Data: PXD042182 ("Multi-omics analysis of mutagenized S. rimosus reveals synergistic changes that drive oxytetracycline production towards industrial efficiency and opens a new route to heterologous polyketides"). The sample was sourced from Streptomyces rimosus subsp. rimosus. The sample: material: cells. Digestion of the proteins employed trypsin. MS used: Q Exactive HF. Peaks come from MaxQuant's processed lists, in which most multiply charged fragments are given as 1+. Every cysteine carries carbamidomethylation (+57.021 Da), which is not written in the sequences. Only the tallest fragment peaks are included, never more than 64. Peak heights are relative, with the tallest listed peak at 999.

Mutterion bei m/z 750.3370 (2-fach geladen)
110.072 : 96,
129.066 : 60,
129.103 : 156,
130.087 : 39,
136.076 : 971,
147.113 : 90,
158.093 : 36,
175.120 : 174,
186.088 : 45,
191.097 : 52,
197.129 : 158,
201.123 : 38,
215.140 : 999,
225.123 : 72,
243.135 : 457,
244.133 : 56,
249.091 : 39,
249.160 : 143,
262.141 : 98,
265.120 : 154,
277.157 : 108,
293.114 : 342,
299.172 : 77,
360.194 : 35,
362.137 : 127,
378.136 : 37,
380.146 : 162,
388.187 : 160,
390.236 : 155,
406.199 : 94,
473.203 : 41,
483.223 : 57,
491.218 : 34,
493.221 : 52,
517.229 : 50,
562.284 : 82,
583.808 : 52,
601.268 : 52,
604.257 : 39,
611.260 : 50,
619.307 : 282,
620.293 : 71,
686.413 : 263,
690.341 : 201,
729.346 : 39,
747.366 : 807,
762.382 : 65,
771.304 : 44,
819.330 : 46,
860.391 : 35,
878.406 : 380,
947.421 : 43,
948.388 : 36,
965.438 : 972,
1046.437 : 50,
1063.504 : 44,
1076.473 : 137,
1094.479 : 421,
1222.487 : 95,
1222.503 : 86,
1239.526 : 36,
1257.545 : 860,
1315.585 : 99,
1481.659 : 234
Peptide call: EIYESMGAGGDKDK
Probability correct: 99%
Chemical formula: C62H98N16O25S
Theoretical neutral mass: 1498.6610 Da
Precursor error: -1.0 ppm
Backbone bonds with an ion: 11 of 13
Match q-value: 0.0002
From protein: DUF3039 domain-containing protein (SRIMR7_25500, A0ABY3ZAN3)
Taxon: Streptomyces rimosus
Measured neutral mass: 1498.659 Da
Fragment matches: {"147.113": "y1", "262.141": "y2", "390.236": "y3", "562.284": "y5", "619.307": "y6", "690.341": "y7", "747.366": "y8", "878.406": "y9", "965.438": "y10", "483.223": "y10 2+", "1094.479": "y11", "1257.545": "y12", "243.135": "b2", "406.199": "b3", "129.103": "y1-H2O", "130.087": "y1-NH3", "244.133": "y2-H2O", "860.391": "y9-H2O", "947.421": "y10-H2O", "1076.473": "y11-H2O", "1239.526": "y12-H2O", "225.123": "b2-H2O", "388.187": "b3-H2O", "517.229": "b4-H2O", "604.257": "b5-H2O", "611.260": "b12-NH3 2+", "215.140": "a2", "129.066": "internal GA", "186.088": "internal GAG", "249.160": "internal IY-CO", "265.120": "internal YE-CO", "277.157": "internal IY", "293.114": "internal YE", "362.137": "internal YES-H2O", "380.146": "internal YES", "136.076": "immonium Y"}